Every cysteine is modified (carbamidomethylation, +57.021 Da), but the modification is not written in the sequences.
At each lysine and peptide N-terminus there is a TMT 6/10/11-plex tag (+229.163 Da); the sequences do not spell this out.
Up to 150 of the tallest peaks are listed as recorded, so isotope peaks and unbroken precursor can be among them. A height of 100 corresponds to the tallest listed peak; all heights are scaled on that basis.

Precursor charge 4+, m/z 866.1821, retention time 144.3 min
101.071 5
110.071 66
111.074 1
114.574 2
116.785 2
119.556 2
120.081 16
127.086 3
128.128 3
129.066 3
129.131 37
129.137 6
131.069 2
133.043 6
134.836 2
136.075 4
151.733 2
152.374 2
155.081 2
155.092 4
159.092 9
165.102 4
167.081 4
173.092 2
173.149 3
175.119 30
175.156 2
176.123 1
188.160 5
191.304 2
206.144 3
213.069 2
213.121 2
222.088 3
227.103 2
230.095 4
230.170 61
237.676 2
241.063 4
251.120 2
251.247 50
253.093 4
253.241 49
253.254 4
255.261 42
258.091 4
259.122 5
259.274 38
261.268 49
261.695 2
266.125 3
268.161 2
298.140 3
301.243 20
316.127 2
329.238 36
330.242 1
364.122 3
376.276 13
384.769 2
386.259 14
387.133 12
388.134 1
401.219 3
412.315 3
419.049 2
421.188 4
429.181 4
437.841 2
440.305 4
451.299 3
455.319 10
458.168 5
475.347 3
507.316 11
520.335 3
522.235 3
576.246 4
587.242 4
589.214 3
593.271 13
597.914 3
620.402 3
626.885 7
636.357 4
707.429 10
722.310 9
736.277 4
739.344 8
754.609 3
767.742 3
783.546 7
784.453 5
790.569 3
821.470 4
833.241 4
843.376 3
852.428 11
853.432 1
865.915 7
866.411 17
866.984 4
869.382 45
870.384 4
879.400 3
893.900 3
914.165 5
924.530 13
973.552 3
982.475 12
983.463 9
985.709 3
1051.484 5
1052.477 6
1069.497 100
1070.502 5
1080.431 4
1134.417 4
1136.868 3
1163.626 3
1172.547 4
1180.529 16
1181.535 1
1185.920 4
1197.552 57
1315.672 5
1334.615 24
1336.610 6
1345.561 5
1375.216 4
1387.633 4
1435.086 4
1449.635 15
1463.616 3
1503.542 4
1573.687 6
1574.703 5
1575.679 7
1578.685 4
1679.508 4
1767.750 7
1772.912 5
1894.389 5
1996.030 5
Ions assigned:
- 175.12: y1
- 421.19: y3
- 522.24: y4
- 593.27: y5
- 722.31: y6
- 869.38: y7
- 982.48: y8
- 1069.50: y9
- 1197.55: y10
- 1334.62: y11
- 1449.64: y12
- 1578.69: y13
- 329.24: b1
- 783.55: b3
- 626.89: b8++
- 784.45: b10++
- 576.25: y5-NH3
- 1051.48: y9-H2O
- 1052.48: y9-NH3
- 1180.53: y10-NH3
- 1996.03: b14-NH3
- 301.24: a1
- 127.09: internal-PG-CO
- 155.08: internal-PG
- 173.09: internal-AT
- 253.09: internal-DH
- 266.13: internal-HQ
- 316.13: internal-WE
- 455.32: internal-PK
- 101.07: imm Q
- 110.07: imm H
- 120.08: imm F
- 159.09: imm W
- 230.17: whole tag
- 128.13: reporter
- 129.13: reporter
- 129.14: reporter
- 111.07: imm H 13C
- 176.12: y1 13C
- 330.24: b1 13C
- 870.38: y7 13C
- 1070.50: y9 13C
- 1181.54: y10-NH3 13C
Interpretation: VPKPGTVDWEQSTEDHQSIFEATMDR (confident, 99%)
Elemental formula: C145[13C]8H235N37[15N]2O50S | Monoisotopic mass: 3460.6975 Da | Precursor error: +0.5 ppm | Intensity explained: 51% | Cleavages seen: 16 of 25 | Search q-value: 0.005 | Protein's organism: Mytilus galloprovincialis | Termini: one end was not made by the enzyme | Stretches of unproven order: P2-K3, P4-D8, W9-E10, Q11-T13, M24-D25

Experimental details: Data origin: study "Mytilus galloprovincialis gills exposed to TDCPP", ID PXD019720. This sample is of Mytilus galloprovincialis origin. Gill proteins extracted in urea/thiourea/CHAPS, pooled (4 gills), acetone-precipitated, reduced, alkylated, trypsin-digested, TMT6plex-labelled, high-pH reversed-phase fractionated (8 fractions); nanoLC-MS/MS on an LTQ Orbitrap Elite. Digestion of the proteins employed trypsin. The measurements were made on LTQ Orbitrap Elite.